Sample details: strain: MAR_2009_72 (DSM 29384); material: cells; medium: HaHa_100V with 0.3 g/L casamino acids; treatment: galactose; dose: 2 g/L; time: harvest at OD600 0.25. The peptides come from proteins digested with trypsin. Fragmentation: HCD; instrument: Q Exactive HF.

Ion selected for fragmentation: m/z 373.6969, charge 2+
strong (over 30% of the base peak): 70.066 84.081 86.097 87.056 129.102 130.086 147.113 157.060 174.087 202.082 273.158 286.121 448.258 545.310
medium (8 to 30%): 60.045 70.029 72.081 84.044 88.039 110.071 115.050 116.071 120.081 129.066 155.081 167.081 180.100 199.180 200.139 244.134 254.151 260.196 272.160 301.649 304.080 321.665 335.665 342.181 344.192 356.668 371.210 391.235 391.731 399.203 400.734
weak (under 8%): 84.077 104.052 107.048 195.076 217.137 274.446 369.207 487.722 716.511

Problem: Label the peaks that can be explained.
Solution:
- 147.113: y1
- 260.196: y2
- 391.235: y3
- 448.258: y4
- 545.310: y5
- 273.158: y5^2
- 202.082: b2
- 129.102: y1-H2O
- 130.086: y1-NH3
- 87.056: a1
- 174.087: a2
- 155.081: internal-PG
- 286.121: internal-PGM
- 399.203: internal-PGMI
- 60.045: imm S
- 70.066: imm P
- 84.081: imm K-NH3
- 86.097: imm L/I
- 104.052: imm M

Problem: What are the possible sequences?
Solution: NSPGMIK - very high